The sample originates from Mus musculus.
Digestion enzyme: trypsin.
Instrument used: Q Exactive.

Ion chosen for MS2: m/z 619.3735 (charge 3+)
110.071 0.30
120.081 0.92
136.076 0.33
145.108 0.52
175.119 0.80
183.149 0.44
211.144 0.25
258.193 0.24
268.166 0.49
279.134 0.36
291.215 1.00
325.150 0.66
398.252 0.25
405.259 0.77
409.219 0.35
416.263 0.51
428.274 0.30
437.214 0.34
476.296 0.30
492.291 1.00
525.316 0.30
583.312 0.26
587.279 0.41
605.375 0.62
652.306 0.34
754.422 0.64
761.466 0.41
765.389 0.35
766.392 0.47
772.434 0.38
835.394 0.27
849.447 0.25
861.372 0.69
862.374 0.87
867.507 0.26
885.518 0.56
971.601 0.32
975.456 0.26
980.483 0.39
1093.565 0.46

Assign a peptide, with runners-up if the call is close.
[+144.1021]-GLTPTGTLPLGVLSGGK[+144.1021] (prob. 99%)

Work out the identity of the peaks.
y1 = 291.215 | y3 = 405.259 | y4 = 492.291 | y5 = 605.375 | y7 = 761.466 | y9 = 971.601 | b3 = 416.263 | b7 = 772.434 | b8 = 885.518 | b3-H2O = 398.252 | b7-H2O = 754.422 | b8-H2O = 867.507 | int(PLG) = 268.166 | cleaved tag = 145.108

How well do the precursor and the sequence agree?
The calculated value is m/z 619.3747, and the resulting error is -1.9 ppm.